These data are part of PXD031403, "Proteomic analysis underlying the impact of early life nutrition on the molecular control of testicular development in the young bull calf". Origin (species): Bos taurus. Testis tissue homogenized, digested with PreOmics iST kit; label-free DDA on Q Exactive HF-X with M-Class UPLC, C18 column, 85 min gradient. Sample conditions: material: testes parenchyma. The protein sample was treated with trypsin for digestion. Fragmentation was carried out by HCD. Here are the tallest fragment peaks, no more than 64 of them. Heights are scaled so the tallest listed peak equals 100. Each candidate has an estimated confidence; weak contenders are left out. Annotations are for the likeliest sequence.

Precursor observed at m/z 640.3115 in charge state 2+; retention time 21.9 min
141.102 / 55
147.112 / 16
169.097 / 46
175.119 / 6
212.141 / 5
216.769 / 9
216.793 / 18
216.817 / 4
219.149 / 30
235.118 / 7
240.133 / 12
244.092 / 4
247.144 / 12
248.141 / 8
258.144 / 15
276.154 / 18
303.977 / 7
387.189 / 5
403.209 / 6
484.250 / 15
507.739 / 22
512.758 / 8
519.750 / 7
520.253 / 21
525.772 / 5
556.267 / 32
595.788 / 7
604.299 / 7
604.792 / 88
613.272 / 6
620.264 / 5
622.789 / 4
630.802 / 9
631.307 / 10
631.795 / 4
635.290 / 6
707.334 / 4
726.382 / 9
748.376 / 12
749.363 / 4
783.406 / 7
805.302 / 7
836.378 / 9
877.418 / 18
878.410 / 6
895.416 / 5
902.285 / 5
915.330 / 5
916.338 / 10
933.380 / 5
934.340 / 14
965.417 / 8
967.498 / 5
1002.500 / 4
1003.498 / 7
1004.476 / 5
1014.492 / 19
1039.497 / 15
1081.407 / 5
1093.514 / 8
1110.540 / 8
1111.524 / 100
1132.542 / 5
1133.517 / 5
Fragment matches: 141.102 = a2+; 147.112 = y1+; 169.097 = b2+; 235.118 = internal PH; 248.141 = b3-H2O+; 258.144 = y2-H2O+; 276.154 = y2+; 387.189 = y3-H2O+; 403.209 = b4+; 507.739 = y8++; 556.267 = y9++; 595.788 = y10-H2O++; 604.792 = y10++; 631.307 = precursor-H2O++; 631.795 = precursor-NH3++; 635.290 = y5+; 707.334 = internal PHELTE; 748.376 = y6+; 877.418 = y7+; 1004.476 = b9+; 1014.492 = y8+; 1093.514 = y9-H2O+; 1111.524 = y9+; 1133.517 = b10+
Suggested sequence: APPHELTEEEK (almost certain)
Modified residues: none | Mass error: -0.6 ppm | Bonds covered: 8 of 10 | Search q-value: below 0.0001 | Protein's organism: Bos taurus | Neutral mass: 1278.608 Da | Stretches of unproven order: T7-E9